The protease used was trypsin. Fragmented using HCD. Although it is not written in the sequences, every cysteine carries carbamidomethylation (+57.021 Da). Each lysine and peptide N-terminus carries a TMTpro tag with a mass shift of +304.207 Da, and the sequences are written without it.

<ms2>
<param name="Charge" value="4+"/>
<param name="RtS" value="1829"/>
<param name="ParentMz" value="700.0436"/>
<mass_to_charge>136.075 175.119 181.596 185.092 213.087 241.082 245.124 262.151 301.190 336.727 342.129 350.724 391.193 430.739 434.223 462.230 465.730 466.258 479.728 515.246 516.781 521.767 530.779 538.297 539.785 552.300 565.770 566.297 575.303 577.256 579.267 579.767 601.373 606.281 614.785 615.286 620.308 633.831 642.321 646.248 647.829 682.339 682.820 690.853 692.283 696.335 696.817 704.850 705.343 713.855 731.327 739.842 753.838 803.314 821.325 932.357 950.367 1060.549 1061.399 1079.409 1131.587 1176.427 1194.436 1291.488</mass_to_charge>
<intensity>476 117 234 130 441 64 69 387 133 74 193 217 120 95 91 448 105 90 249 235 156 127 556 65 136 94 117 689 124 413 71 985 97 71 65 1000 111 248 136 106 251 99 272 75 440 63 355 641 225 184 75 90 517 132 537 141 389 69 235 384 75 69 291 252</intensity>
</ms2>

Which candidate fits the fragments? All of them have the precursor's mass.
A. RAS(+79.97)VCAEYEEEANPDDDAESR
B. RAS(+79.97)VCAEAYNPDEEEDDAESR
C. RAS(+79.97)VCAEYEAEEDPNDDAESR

B, which is RAS(+79.97)VCAEAYNPDEEEDDAESR. Matched fragment ions of the b and y series: 9 for A, 18 for B and 9 for C.

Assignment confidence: secure, 99%
Labelled peaks:
Y immonium	136.075
y1	175.119
internal PD-CO	185.092
internal PD	213.087
y2-NH3	245.124
y2	262.151
b3-H3PO4^2+	301.190
internal PDE	342.129
b4-H3PO4^2+	350.724
y3	391.193
b5-H3PO4^2+	430.739
y4	462.230
b6-H3PO4^2+	466.258
b5^2+	479.728
b6^2+	515.246
b7-H3PO4^2+	530.779
b8-H3PO4^2+	566.297
y5	577.256
b7^2+	579.767
b3-H3PO4	601.373
b8-H2O^2+	606.281
b8^2+	615.286
y11^2+	646.248
b9-H3PO4^2+	647.829
y6	692.283
b9^2+	696.817
b10-H3PO4^2+	704.850
b10^2+	753.838
y7-H2O	803.314
y7	821.325
y8-H2O	932.357
y8	950.367
b7-H3PO4	1060.549
y9-H2O	1061.399
y9	1079.409
b8-H3PO4	1131.587
y10-H2O	1176.427
y10	1194.436
y11	1291.488